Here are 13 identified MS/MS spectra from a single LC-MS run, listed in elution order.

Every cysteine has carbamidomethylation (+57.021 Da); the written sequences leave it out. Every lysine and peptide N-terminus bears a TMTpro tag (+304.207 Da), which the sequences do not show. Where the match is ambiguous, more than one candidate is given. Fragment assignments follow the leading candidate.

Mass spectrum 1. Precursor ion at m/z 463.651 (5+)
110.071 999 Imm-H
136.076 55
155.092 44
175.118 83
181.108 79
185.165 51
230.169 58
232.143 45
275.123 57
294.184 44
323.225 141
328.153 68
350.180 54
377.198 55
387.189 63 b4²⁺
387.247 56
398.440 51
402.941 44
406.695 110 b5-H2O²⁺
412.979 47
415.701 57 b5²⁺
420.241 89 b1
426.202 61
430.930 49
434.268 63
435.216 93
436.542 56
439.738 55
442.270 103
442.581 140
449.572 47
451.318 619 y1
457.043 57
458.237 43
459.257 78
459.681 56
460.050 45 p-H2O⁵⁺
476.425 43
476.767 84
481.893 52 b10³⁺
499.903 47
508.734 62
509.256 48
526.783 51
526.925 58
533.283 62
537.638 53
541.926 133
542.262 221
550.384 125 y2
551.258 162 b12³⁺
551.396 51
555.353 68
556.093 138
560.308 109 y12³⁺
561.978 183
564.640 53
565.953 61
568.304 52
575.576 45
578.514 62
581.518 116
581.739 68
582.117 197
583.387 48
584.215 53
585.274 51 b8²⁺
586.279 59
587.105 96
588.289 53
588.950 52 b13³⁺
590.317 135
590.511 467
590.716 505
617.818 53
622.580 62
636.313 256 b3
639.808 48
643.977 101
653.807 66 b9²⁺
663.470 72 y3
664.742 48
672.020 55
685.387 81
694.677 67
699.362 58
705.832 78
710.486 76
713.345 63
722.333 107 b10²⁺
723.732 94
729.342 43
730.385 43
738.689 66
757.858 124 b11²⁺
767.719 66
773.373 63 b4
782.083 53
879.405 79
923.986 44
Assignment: DTDHGPQNHHAHLVK, firm
Mods: only the fixed ones

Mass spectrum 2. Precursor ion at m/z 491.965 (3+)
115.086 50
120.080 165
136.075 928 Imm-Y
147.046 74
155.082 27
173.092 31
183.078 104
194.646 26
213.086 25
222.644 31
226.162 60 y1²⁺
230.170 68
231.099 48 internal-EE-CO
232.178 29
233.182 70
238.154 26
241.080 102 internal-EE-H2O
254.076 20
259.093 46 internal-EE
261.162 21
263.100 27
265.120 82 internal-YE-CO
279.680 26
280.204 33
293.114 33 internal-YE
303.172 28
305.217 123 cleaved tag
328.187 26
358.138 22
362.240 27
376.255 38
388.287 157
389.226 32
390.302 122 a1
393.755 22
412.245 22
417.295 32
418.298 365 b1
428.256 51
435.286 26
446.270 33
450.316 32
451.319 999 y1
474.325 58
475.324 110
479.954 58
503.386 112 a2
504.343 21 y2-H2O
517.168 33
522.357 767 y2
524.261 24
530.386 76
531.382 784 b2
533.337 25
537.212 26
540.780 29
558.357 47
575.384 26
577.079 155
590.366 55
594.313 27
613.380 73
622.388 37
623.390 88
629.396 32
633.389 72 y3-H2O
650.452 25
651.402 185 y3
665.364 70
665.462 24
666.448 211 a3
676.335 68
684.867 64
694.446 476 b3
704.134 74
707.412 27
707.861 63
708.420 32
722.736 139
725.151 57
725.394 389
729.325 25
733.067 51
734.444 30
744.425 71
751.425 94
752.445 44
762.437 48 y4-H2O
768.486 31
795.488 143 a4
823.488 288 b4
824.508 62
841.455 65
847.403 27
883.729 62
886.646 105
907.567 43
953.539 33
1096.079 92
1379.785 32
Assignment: LLYEEAK, good
Mods: only the fixed ones

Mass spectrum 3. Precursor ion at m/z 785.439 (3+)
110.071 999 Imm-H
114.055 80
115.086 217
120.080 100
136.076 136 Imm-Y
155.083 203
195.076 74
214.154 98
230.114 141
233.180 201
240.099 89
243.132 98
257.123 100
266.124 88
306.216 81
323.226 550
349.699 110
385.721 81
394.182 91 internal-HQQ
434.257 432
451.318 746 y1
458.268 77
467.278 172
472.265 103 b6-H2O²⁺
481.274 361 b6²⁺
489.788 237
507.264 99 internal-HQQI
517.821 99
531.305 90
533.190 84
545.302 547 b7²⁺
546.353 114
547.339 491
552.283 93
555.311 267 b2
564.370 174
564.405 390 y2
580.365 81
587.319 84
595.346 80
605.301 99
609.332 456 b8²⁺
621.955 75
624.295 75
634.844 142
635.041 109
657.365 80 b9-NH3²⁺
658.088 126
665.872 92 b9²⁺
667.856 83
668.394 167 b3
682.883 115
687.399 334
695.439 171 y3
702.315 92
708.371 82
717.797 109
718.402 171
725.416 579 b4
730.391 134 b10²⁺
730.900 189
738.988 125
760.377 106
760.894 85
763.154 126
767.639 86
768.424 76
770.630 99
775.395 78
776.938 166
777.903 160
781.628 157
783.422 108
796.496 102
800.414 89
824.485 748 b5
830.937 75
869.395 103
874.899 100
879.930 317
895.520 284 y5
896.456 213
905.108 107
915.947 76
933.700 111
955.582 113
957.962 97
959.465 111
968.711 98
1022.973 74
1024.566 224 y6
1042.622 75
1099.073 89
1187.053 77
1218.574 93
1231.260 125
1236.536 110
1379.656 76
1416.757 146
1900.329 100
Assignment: SYIGVHQQIEAEMIK, firm
Mods: only the fixed ones

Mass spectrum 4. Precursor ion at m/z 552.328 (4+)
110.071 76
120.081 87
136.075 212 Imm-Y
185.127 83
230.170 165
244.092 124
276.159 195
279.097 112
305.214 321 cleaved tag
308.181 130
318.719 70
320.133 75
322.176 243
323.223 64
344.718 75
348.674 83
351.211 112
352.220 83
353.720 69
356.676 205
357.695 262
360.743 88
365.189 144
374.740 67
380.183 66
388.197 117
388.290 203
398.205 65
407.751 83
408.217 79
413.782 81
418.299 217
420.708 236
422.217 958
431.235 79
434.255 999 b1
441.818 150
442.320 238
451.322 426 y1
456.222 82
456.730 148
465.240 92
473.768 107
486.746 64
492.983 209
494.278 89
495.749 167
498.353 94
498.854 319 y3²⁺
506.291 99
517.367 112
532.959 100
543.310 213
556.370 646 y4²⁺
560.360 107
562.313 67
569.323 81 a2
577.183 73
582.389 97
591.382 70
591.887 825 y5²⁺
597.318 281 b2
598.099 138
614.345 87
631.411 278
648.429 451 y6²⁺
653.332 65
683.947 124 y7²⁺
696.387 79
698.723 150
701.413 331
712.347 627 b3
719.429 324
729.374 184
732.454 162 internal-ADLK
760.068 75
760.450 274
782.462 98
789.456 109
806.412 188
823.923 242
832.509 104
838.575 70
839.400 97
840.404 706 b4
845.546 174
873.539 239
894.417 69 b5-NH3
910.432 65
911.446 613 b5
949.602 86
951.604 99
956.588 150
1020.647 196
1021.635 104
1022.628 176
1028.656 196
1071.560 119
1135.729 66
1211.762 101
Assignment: EYDQALADLKK, firm
Mods: only the fixed ones

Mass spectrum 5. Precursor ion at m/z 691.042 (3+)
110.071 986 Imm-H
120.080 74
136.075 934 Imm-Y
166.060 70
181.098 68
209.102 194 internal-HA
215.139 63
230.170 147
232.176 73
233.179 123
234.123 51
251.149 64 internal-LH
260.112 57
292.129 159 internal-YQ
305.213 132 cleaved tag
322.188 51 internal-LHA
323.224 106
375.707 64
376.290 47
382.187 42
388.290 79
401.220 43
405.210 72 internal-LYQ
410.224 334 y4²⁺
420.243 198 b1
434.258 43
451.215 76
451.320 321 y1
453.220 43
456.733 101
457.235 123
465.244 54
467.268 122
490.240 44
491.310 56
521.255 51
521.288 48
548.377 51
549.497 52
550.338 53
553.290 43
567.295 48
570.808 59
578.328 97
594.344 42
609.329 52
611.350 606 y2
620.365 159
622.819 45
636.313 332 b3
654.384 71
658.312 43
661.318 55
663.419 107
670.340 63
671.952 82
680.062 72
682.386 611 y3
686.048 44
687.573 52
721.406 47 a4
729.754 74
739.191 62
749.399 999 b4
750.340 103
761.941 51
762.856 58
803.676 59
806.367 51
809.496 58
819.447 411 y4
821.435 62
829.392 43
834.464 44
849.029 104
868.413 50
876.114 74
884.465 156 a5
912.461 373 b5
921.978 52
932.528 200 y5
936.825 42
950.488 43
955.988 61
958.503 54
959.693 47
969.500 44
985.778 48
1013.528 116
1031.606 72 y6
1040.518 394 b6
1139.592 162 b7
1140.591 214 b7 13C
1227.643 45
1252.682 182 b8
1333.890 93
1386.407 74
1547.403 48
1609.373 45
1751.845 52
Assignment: DSELYQVLHACK, firm
Mods: only the fixed ones

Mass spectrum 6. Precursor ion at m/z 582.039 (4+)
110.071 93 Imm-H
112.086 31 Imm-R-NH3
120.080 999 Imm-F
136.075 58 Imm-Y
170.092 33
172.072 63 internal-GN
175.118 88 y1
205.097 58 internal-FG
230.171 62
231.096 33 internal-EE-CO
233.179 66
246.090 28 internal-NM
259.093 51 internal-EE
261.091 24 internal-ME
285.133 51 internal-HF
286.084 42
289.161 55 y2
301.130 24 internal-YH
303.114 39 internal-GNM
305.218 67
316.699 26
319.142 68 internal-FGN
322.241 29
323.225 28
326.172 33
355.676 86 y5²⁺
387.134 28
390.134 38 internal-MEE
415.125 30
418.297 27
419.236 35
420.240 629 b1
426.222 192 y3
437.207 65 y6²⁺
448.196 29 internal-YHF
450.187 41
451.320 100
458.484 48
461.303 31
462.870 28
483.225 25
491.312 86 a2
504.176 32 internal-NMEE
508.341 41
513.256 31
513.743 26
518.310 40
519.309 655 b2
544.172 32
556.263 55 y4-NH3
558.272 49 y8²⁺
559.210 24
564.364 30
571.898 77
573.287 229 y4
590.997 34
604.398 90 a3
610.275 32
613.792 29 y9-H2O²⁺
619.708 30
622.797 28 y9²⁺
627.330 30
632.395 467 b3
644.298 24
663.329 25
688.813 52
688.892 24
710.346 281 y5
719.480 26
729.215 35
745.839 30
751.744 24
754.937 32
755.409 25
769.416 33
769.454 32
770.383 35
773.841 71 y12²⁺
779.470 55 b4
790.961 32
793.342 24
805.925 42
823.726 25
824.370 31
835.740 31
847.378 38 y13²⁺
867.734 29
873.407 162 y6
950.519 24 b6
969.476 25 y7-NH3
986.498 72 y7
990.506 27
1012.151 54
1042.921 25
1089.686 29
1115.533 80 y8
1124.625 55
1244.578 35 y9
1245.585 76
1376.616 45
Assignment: DVLFGNMEEIYHFHNR, firm
Mods: only the fixed ones

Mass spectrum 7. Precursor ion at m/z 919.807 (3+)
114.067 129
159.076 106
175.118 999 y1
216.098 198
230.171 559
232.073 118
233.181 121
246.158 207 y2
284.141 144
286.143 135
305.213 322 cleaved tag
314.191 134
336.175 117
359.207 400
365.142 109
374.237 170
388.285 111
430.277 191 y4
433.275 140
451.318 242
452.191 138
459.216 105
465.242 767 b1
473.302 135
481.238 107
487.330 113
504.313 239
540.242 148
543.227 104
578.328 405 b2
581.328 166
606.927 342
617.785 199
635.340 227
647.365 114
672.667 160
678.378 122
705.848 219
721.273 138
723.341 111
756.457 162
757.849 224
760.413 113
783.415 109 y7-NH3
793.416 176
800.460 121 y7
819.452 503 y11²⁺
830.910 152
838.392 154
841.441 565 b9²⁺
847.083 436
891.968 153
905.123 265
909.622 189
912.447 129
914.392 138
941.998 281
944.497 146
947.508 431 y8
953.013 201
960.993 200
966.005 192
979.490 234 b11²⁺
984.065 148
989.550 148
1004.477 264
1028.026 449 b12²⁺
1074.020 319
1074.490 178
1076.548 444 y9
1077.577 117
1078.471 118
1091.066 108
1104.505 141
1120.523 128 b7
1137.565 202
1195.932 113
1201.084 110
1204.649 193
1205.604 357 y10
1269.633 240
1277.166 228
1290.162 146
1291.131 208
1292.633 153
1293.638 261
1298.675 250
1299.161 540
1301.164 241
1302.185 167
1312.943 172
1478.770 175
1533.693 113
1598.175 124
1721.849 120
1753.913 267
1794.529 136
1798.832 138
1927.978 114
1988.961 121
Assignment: CLPSNEDKEEFPLCALAR, firm
Mods: only the fixed ones

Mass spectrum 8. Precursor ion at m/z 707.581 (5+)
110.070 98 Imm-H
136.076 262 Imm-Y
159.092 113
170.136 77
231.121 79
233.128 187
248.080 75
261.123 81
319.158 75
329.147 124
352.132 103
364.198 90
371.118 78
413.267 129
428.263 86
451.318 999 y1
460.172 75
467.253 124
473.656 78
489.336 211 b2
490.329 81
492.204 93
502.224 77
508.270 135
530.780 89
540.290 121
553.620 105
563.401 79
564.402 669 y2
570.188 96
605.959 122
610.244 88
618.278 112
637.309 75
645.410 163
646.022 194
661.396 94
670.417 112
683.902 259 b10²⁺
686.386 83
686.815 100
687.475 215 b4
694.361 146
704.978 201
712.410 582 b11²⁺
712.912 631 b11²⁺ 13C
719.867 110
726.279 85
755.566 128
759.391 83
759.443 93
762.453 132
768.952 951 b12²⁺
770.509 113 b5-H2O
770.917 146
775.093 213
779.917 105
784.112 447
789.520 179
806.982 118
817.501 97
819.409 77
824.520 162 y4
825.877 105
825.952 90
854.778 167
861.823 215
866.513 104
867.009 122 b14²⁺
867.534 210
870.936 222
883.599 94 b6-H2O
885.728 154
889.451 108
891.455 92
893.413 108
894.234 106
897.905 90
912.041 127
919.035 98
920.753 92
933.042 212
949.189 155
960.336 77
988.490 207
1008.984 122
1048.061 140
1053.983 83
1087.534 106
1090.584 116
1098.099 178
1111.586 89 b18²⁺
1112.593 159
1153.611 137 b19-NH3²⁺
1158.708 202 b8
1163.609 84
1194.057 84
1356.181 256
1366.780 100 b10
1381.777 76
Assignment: ALVVTIQEAHGLPVMDDQTQGSDPYIK, good
Mods: only the fixed ones

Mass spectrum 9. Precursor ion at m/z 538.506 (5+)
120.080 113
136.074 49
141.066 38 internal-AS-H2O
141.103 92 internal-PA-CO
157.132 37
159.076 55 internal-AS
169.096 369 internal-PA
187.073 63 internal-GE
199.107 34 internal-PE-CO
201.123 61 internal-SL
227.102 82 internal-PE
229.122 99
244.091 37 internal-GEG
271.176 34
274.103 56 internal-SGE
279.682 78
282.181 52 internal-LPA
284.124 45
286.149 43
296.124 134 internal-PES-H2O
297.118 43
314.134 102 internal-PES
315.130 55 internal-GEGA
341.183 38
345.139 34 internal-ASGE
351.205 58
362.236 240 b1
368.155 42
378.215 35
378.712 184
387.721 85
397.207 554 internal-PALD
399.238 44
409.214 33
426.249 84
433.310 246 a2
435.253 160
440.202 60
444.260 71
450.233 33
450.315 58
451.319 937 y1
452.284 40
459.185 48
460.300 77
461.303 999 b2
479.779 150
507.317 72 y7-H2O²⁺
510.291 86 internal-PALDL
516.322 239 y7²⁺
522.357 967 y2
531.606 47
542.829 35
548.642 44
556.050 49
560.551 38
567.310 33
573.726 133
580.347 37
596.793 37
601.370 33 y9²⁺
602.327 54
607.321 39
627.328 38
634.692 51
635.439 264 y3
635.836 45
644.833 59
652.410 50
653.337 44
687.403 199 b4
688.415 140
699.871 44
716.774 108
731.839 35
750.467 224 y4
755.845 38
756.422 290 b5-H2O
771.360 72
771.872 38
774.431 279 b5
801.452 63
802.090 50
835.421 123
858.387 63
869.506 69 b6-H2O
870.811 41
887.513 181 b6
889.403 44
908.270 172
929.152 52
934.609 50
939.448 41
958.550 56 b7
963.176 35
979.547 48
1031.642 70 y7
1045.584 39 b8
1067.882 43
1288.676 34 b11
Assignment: GVPESLASGEGAGAGLPALDLAK, firm
Mods: only the fixed ones

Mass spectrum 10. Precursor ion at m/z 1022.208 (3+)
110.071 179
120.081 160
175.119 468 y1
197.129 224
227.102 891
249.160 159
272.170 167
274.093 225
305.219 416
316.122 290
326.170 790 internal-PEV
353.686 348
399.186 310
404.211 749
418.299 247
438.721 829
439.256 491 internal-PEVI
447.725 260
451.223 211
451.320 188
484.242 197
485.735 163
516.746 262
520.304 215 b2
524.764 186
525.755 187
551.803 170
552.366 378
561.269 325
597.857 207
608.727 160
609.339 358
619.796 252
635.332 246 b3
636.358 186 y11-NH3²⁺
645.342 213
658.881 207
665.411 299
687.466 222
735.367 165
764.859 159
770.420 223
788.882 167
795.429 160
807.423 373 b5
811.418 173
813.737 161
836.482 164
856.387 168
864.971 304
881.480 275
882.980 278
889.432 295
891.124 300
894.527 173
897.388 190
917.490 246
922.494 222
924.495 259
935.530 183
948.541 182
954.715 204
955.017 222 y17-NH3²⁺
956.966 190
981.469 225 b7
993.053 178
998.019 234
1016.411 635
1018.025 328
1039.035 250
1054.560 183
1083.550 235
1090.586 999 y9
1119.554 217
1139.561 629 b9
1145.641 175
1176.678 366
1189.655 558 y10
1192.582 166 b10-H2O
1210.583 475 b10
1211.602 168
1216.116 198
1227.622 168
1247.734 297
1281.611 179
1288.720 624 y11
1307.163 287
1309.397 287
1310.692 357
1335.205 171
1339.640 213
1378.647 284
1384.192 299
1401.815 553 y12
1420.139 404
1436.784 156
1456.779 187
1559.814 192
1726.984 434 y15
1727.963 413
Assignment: SQDATSSSAAQPEVIVVPLYLVNTDR, good
Mods: only the fixed ones

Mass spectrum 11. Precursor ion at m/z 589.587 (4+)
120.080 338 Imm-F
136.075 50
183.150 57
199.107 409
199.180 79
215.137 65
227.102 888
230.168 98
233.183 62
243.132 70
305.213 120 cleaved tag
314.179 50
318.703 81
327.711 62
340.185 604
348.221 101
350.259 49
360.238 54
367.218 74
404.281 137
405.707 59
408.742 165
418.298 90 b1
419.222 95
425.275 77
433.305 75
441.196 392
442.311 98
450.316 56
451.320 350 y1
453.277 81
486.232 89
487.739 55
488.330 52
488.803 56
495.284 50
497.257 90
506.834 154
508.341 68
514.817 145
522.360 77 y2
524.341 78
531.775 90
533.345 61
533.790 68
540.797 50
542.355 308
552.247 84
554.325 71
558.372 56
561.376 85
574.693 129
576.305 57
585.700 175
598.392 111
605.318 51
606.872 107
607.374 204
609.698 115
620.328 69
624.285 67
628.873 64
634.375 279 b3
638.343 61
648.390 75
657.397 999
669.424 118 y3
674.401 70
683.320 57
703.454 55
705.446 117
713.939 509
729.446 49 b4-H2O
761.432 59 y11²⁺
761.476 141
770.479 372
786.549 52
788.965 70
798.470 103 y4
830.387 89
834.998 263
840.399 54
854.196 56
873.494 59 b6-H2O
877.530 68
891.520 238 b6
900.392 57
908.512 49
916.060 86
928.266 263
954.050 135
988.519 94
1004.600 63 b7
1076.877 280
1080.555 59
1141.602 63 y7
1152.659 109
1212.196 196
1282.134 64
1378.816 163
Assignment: LSEISGIPLDDIEFAK, good
Mods: only the fixed ones

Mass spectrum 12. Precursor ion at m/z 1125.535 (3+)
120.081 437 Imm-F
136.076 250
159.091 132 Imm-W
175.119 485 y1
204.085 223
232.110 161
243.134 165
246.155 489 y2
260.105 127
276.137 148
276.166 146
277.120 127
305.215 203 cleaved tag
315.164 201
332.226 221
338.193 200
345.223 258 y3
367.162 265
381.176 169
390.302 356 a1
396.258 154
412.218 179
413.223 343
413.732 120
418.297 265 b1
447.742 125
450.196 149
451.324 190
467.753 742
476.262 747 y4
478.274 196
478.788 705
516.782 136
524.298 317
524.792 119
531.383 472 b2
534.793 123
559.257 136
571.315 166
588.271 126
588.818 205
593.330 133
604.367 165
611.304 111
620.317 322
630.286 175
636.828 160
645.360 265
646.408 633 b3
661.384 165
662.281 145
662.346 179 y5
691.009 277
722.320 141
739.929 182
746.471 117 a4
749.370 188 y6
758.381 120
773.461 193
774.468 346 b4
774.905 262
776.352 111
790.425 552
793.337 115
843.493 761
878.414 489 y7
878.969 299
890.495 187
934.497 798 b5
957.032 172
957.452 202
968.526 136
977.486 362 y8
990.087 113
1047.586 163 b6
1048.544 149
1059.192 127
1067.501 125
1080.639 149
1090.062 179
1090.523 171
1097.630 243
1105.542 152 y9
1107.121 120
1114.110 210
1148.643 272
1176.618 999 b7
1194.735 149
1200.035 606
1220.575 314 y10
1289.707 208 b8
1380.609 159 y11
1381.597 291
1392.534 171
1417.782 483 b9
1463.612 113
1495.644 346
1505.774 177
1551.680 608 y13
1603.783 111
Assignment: ILDQCLELQMFQGNCDQVESWMVAR, firm
Mods: only the fixed ones

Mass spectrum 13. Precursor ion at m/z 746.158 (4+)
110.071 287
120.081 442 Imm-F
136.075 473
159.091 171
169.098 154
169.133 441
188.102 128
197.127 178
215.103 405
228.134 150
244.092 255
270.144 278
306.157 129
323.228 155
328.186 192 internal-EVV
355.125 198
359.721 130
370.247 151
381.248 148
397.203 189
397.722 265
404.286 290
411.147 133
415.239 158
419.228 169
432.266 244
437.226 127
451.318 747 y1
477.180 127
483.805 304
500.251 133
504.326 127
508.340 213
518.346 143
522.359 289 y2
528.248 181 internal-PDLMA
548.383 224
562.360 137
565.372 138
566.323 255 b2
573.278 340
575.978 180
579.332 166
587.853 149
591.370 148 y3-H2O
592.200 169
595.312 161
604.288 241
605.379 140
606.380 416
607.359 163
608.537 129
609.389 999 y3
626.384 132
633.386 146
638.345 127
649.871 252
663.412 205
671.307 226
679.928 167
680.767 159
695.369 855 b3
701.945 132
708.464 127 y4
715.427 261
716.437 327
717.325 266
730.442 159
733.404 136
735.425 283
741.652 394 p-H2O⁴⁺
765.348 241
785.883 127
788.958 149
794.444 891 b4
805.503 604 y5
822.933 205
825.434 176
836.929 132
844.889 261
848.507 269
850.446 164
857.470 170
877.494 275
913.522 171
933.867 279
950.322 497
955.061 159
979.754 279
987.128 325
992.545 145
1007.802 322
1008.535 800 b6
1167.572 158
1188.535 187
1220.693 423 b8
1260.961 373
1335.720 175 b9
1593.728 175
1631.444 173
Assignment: NFEVVDLVDVNTPDLMAPVSAK, firm
Mods: only the fixed ones

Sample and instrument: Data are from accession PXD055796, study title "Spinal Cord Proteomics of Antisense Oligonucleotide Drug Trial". The origin of the sample is Homo sapiens. Recorded for this sample: run type: fraction series; material: spinal cord tissue; extract: high-pH reversed-phase peptide fraction; fraction: 86. Digest: trypsin. Fragment spectra were generated by HCD and measured on Orbitrap Astral.